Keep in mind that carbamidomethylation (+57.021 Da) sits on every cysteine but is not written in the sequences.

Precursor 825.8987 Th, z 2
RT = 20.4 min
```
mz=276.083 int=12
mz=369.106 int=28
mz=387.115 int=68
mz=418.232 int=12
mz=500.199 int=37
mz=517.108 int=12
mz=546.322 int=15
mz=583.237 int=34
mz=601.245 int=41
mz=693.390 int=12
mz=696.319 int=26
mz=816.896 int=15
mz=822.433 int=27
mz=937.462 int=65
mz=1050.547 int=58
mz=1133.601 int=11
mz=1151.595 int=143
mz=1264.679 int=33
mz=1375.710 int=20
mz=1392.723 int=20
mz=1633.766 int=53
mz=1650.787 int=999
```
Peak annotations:
369.106  b3-18
387.115  b3
418.232  y4
500.199  b4
546.322  y5
583.237  b5-18
601.245  b5
693.390  y6
696.319  b6-18
816.896  precursor-18^2
822.433  y7
937.462  y8
1050.547  y9
1151.595  y10
1264.679  y11
1375.710  y12-17
1392.723  y12
1650.787  precursor
Best match: [+27.9949]-DDQITLDEFKEAAK (prob. 0.85)
Modifications: formylation on the N-terminus
Share of listed intensity explained: 95%
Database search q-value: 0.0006

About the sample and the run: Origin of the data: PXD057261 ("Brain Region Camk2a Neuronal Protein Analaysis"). In terms of species, the sample is from Mus musculus. Camk2a+ excitatory neurons in mice were labelled in vivo with a cell-type-specific BONCAT tool (mutant PheRS expressed under Camk2a-Cre), brain regions were dissected, and labelled nascent proteins were enriched and analysed by LC-MS. These runs compare cortex from a BONCAT transgenic mouse with a wild-type background control to identify labelled neuronal proteins. Experimental condition: extract: BONCAT-labelled protein enrichment (DBCO beads). The sample was digested using trypsin. Which instrument? timsTOF Pro.